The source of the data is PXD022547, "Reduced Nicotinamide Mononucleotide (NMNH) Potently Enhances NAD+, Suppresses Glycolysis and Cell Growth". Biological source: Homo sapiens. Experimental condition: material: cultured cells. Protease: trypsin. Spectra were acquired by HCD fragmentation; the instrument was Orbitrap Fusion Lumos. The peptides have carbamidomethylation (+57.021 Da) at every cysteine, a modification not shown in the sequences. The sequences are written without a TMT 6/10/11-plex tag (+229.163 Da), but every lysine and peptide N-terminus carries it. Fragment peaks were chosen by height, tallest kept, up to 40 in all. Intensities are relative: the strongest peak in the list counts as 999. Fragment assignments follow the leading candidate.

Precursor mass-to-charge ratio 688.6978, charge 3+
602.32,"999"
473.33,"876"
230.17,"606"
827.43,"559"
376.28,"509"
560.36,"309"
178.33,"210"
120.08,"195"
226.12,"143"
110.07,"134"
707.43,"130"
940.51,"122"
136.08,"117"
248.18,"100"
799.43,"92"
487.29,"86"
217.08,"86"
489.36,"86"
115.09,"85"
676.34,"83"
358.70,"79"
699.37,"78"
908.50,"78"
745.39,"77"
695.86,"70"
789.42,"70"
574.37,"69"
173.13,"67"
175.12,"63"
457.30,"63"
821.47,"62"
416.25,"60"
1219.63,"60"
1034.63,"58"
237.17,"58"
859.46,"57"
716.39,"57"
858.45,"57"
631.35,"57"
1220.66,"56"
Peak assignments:
y1 376.28
y2 473.33
y2++ 237.17
y3 560.36
y4 707.43
y5 821.47
y6 908.50
b1 416.25
b2 487.29
b3 602.32
b4 699.37
b5 827.43
b6 940.51
a5 799.43
int. SE 217.08
int. PQ 226.12
imm(F) 120.08
tag ion 230.17
Rank 1: WADPQISESNFSPK - secure
PTMs: only the fixed ones
Elemental formula: C88[13C]8H144N20[15N]2O28
Bond coverage: 12 of 13
From protein: ADP-ribose pyrophosphatase, mitochondrial (NUDT9, Q9BW91)
Residues: 110-123
Residues the ladder does not order: S7-E8